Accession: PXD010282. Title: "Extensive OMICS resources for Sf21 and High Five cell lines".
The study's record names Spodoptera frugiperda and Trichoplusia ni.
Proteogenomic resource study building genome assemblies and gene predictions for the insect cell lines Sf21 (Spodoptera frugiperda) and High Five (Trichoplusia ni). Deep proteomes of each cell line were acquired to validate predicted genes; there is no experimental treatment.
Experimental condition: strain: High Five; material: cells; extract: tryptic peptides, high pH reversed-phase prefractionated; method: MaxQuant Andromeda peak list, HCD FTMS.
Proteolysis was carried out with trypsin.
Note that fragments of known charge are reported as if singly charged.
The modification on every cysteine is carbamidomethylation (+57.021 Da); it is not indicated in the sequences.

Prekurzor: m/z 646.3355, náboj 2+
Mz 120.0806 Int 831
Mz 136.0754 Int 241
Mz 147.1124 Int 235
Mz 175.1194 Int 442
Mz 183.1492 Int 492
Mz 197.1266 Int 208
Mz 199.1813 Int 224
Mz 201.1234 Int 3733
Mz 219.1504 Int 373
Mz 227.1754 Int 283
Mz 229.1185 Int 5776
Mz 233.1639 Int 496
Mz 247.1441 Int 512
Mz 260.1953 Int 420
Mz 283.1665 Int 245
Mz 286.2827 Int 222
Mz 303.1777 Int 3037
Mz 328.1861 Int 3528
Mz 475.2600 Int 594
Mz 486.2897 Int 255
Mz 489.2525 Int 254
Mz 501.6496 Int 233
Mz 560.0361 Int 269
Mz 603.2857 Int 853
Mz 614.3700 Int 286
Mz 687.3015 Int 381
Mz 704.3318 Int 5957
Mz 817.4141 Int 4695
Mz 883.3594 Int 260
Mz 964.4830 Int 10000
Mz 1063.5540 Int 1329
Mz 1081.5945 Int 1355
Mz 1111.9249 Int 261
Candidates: {"DLVFITNADQR": "confident"}
Formula: C56H90N16O19
Mass error: -0.3 ppm
Backbone bonds with an ion: 7 of 10
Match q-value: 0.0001
Measured neutral mass: 1290.656 Da
Residues the ladder does not order: D1-L2, N7-D9
Assigned peaks: 964.4830 [y8] | 704.3318 [y6] | 229.1185 [b2] | 817.4141 [y7] | 201.1234 [a2] | 328.1861 [b3] | 303.1777 [y2] | 1063.5540 [y9] | 603.2857 [y5] | 120.0806 [immonium F] | 475.2600 [b4] | 247.1441 [int. VF] | 175.1194 [y1] | 687.3015 [y6-NH3] | 219.1504 [int. VF-CO]